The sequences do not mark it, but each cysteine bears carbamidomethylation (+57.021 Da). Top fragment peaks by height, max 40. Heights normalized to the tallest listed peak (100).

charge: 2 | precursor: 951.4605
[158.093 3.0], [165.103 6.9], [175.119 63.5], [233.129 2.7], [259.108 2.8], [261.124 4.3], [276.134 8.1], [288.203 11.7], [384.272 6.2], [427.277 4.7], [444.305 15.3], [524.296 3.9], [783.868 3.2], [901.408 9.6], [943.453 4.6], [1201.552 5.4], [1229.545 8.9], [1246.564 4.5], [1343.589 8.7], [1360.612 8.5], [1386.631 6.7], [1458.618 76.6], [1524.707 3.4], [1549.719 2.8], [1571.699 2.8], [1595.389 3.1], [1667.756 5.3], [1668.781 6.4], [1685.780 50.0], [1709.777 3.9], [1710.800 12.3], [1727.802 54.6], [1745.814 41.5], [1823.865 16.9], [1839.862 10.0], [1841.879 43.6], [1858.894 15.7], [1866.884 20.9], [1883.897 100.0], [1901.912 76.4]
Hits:
* FQPYLTEAQENDLRR + a sodium ion in place of a proton (+21.982 Da) (site open) (90%)
Taxon: Schistosoma mansoni
Observed mass: 1900.906 Da
Matched peaks:
b12	1458.618
precursor	1901.912
y1	175.119
b14	1727.802
y3	444.305
b7	901.408
b10	1229.545
b11	1343.589
b2	276.134
a10	1201.552
y3-NH3	427.277
b14-H2O	1709.777
y1-NH3	158.093
b13	1571.699
b2-NH3	259.108

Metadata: Sample origin: Schistosoma mansoni. Recorded for this sample: material: esophageal fragment; time: adult, 45 days after mouse infection. The proteins underwent trypsin digestion.